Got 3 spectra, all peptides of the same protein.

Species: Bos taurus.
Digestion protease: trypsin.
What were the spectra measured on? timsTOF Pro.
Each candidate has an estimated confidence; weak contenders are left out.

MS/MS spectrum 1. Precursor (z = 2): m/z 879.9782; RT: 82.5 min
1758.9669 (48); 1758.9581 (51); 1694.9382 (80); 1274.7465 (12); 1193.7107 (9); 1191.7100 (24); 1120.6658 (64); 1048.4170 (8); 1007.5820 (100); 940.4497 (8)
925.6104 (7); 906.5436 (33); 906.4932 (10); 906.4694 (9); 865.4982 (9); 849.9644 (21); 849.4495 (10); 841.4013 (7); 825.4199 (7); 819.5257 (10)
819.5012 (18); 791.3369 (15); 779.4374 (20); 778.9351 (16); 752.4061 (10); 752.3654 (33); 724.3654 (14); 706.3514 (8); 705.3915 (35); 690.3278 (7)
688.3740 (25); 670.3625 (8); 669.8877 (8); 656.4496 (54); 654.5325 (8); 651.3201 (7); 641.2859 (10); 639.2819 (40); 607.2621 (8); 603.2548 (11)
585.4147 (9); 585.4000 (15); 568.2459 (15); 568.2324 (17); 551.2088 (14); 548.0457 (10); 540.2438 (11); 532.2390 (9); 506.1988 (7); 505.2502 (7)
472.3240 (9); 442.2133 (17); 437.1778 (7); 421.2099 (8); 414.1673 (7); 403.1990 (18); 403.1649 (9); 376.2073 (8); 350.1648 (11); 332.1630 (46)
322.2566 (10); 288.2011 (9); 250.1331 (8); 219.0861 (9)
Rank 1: TTFAM[Oxidation]AITSYALALIR - 0.99
Fragment matches: y2 at 288.2011, b3-18 at 332.1630, b3 at 350.1648, b4-18 at 403.1990, b4 at 421.2099, y4 at 472.3240, b5 at 568.2459, y5 at 585.4147, b6 at 639.2819, y6 at 656.4496, y12^2+ at 669.8877, y13^2+ at 705.3915, b7 at 752.3654, y14^2+ at 778.9351, y14^2+ isotope at 779.4374, y7 at 819.5012, y8 at 906.5436, b9 at 940.4497, y9 at 1007.5820, y10 at 1120.6658, y11 at 1191.7100, y12-64 at 1274.7465, precursor at 1758.9581

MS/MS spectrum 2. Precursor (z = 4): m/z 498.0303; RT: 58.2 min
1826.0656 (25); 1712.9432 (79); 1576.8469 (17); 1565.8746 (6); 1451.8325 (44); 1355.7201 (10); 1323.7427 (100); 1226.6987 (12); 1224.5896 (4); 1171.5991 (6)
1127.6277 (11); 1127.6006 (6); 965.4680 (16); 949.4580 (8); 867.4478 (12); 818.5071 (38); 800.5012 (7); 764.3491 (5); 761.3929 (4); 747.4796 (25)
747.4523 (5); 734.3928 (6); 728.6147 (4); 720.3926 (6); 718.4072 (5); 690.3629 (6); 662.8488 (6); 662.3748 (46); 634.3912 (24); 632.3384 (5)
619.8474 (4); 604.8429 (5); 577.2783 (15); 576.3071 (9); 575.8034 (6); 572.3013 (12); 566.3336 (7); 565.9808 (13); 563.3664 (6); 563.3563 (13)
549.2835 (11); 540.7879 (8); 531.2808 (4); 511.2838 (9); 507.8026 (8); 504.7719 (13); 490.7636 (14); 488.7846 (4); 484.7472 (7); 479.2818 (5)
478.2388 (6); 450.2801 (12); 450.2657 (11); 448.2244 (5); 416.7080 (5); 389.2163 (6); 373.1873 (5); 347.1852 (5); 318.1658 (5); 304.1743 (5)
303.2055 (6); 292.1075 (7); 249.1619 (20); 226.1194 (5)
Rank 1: YIFNKPVDGHALAIFGVK - 0.99
Fragment matches: a2 at 249.1619, y3 at 303.2055, int. AIFG at 389.2163, y4 at 450.2657, y5 at 563.3563, y12-18^2+ at 604.8429, y6 at 634.3912, y13^2+ at 662.3748, y7 at 747.4796, y8 at 818.5071, y11 at 1127.6277, b10 at 1171.5991, y12 at 1226.6987, y13 at 1323.7427, b12 at 1355.7201, y14 at 1451.8325, y15 at 1565.8746, y16 at 1712.9432, y17 at 1826.0656

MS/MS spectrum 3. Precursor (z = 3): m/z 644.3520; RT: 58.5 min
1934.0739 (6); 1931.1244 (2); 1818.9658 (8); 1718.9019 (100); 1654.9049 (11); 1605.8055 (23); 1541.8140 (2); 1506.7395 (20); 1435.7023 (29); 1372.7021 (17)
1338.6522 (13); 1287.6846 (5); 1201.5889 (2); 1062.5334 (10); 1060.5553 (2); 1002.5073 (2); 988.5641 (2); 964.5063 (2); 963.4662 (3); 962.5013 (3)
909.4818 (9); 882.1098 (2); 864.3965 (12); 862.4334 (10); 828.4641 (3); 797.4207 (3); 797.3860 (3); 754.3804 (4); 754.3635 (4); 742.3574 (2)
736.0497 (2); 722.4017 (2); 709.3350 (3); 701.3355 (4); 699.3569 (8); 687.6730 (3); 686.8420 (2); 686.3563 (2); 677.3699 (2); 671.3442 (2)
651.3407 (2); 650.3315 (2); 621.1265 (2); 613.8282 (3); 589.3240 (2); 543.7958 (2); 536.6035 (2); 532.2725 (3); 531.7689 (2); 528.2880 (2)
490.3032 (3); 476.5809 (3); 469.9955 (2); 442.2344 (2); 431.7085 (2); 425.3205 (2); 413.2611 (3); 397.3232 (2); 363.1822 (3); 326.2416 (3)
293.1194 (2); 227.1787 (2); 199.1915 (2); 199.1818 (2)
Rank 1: LVLVAPHAGYIFIQM[Oxidation]DK - 0.99
Fragment matches: b3 at 326.2416, y6 at 797.3860, y16^2+ at 909.4818, y10 at 1201.5889, y11 at 1338.6522, y12 at 1435.7023, y13 at 1506.7395, y14-64 at 1541.8140, y14 at 1605.8055, y15 at 1718.9019

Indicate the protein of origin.
Complement C3 (LOC528040, E1B805).